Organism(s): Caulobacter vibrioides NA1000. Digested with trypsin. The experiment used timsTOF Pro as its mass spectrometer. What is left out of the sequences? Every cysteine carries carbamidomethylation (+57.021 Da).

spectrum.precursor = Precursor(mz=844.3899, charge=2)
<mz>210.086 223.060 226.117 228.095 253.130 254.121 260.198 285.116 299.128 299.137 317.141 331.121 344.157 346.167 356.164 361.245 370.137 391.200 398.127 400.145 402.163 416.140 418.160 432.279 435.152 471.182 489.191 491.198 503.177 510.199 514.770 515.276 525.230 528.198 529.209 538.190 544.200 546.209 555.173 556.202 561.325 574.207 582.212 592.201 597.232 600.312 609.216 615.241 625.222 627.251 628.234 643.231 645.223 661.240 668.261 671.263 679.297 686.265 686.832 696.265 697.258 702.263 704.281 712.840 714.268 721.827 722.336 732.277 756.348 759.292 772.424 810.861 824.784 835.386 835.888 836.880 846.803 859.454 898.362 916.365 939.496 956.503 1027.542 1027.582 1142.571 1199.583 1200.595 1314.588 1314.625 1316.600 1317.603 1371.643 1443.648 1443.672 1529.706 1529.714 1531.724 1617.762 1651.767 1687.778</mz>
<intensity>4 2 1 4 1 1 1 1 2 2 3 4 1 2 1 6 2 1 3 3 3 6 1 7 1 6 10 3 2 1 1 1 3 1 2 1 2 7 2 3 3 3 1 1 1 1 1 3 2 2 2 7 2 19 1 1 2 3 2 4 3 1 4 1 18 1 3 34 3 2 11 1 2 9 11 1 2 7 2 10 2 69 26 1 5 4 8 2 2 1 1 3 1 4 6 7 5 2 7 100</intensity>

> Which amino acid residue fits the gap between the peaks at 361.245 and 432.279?
The residue matching the gap of 71.034 is alanine (A), residue mass 71.037.

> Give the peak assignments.
228.095 = b3-H2O; 260.198 = y2; 299.137 = b4-H2O; 317.141 = b4; 361.245 = y3; 432.279 = y4; 471.182 = b6-H2O; 489.191 = b6; 525.230 = int(PSPNE); 528.198 = b7-H2O; 546.209 = b7; 561.325 = y5; 643.231 = b8-H2O; 661.240 = b8; 704.281 = a9; 712.840 = y15-H2O(2+); 714.268 = b9-H2O; 721.827 = y15(2+); 732.277 = b9; 756.348 = y16-H2O(2+); 772.424 = y7; 835.386 = precursor-H2O(2+); 835.888 = precursor-NH3(2+); 859.454 = y8; 898.362 = b11-H2O; 916.365 = b11; 939.496 = y9-NH3; 956.503 = y9; 1027.542 = y10; 1142.571 = y11; 1199.583 = y12; 1314.625 = y13; 1371.643 = y14; 1529.706 = y16; 1687.778 = precursor

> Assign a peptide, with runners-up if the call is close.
{"ASSAGDGDAPSPNEATLK": "secure"}

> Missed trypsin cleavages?
No missed cleavages.